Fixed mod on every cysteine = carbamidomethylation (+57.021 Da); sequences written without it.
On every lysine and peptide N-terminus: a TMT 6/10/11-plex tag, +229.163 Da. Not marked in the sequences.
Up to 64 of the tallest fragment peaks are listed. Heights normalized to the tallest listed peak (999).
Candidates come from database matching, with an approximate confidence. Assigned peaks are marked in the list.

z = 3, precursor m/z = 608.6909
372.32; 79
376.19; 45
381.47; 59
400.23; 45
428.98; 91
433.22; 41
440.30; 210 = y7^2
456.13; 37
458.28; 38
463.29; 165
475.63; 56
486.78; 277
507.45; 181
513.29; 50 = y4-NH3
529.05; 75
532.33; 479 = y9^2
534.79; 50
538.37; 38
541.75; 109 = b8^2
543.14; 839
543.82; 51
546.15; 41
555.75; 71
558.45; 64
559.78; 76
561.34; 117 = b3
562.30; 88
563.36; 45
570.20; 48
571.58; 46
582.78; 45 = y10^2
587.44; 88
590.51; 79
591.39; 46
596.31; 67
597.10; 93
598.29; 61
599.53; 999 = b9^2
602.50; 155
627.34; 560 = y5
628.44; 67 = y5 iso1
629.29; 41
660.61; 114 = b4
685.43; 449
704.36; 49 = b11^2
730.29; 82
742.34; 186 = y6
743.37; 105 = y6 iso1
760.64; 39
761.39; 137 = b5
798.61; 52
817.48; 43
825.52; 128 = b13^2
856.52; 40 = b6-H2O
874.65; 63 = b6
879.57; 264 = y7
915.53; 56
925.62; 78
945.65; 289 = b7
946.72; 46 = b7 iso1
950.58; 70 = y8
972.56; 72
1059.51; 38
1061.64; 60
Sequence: FLAVTLAHDPLLER
Certainty: 99%
Modifications: only the fixed ones
Share of listed intensity explained: 49%
Bonds covered: 9 of 13
Protein match: Uncharacterized protein (PAPYR_2136, A0ABQ8UQW6)
Order not fixed by the main ion series: F1-A3, P10-L11, L12-E13

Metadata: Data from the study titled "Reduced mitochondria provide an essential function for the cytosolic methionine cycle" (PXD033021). This one is from Paratrimastix pyriformis. Experimental condition: material: cells; tmt channels: differential centrifugation subcellular fractions (LOPIT). The peptides come from proteins digested with trypsin. Instrument and fragmentation method: Orbitrap Fusion, CID. Fragment tolerance: 0.5 m/z.